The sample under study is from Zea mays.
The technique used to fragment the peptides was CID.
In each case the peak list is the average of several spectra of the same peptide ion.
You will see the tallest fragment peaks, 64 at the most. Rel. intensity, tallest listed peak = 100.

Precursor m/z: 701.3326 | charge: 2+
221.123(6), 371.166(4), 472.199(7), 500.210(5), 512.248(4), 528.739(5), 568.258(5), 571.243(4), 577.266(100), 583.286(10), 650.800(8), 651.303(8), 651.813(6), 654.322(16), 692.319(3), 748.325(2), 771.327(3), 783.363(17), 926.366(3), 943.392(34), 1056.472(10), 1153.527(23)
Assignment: TFPLC[Carbamidomethyl]EAAEAHR
Assignment confidence: confident, 99%
Modifications: carbamidomethylation on C5
Calculated monoisotopic mass: 1400.6507 Da
Share of listed intensity explained: 99%
Bond coverage: 8 of 11
Stretches of unproven order: E9-R12
Fragment ions:
221.12  a2
371.17  internal PLC[Carbamidomethyl]
472.20  y8(2+)
500.21  internal PLC[Carbamidomethyl]E
512.25  y4
528.74  y9(2+)
568.26  y10-H2O(2+)
571.24  internal PLC[Carbamidomethyl]EA
577.27  y10(2+)
583.29  y5
650.80  y11(2+)
651.30  y11(2+)+i
651.81  y11(2+)+2i
654.32  y6
692.32  p-H2O(2+)
748.33  b6
783.36  y7
926.37  y8-NH3
943.39  y8
1056.47  y9
1153.53  y10